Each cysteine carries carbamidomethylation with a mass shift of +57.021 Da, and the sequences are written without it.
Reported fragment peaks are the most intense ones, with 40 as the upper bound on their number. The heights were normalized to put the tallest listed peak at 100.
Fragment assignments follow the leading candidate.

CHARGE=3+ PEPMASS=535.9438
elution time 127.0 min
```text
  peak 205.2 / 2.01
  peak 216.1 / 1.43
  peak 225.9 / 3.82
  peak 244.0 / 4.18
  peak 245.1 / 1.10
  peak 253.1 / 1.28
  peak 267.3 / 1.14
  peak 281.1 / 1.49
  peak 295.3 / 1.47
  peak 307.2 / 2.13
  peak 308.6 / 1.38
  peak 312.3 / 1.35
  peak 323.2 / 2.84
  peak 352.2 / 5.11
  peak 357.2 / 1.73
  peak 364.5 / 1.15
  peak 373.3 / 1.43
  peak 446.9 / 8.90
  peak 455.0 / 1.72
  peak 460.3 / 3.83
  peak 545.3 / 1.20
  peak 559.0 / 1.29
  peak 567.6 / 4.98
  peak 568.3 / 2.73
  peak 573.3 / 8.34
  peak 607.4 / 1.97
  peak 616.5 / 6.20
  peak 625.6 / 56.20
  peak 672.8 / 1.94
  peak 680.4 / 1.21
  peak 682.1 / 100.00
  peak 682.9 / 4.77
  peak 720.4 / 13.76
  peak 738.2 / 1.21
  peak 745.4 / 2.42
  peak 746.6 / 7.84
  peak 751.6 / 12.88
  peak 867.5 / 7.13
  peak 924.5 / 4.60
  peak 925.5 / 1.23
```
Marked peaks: 616.5 = y5+, 745.4 = y6+ +E, 446.9 = y7++ +F, 625.6 = y10++ +DEI, 682.1 = y11++ +L, 746.6 = y12++ +E, 244.0 = b2+ +NE, 573.3 = a5+
Assignment: NELDEIFEALREK (confidence 99%)
Mods: none
Formula: C70H112N18O25
Calculated monoisotopic mass: 1604.8046 Da
Intensity explained: 67%
Source protein: SsrA-binding protein (smpB, Q6MQ46)
Protein positions: 88-100
Neutral mass: 1604.810 Da

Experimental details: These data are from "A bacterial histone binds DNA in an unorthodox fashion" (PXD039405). Experimental condition: organism: Bdellovibrio bacteriovorus; material: cells; extract: sucrose gradient top fraction (soluble cytosolic proteins); method: LTQ Orbitrap Velos, CID, 120 min stepped gradient. Proteins were subjected to digestion with trypsin. Fragmentation used: CID. The fragment scans are low resolution (about ±0.5 m/z).